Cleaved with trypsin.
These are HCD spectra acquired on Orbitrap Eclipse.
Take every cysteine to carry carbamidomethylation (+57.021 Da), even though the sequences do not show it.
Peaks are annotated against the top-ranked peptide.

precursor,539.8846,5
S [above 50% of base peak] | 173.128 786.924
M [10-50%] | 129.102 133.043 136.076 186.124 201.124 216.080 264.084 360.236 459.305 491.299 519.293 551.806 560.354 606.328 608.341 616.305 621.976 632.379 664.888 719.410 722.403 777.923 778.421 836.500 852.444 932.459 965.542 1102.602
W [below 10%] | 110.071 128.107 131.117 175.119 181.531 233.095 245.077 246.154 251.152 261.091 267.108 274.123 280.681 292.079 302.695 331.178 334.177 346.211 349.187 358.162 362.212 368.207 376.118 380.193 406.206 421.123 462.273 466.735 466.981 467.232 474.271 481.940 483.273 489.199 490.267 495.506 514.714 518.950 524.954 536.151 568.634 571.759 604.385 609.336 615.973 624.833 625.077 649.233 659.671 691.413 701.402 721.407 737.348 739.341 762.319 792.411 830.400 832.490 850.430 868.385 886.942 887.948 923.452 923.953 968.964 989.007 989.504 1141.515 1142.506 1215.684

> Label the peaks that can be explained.
y1 +R	175.12
y3 +GK	360.24
y4 +V	459.31
y5 +T	560.35
y5(2+)	280.68
y6(2+) +Y	362.21
y7 +I	836.50
y8 +E	965.54
y8(2+)	483.27
y9 +H	1102.60
y9(2+)	551.81
y9(3+)	368.21
y10 +I	1215.68
y10(2+)	608.34
y11(2+) +L	664.89
y12(2+) +D	722.40
y12(3+)	481.94
y13(2+) +E	786.92
y13(3+)	524.95
y14(2+) +M	852.44
y14(3+)	568.63
y15(2+) +C	932.46
y15(3+)	621.98
y16(2+) +I	989.01
y16(3+)	659.67
b2 +SL	201.12
b6	606.33
b7 +I	719.41
b8 +I	832.49
y8-H2O(2+)	474.27
y13-H2O(2+)	777.92
y15-H2O(2+)	923.45
y15-NH3(2+)	923.95
b7-H2O	701.40
a2	173.13
a7	691.41
internal-GK	186.12
internal-ME-CO	233.10
internal-ED	245.08
internal-IH	251.15
internal-ME	261.09
internal-CM-CO	264.08
internal-HE	267.11
internal-IC	274.12
internal-CM	292.08
internal-YGI	334.18
internal-GKY	349.19
internal-EDL	358.16
internal-MED	376.12
internal-IHE	380.19
internal-GKYG	406.21
internal-CME	421.12
internal-LGKY	462.27
internal-MEDL	489.20
internal-CMED	536.15
imm. H	110.07
imm. C(cam)	133.04
imm. Y	136.08
y13-H2O(2+) 13C	778.42
y16(2+) 13C	989.50

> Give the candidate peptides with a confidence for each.
#1 SLGKYGIICMEDLIHEIYTVGKR: 99%

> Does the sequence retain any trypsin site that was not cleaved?
2 (after K4 and K22).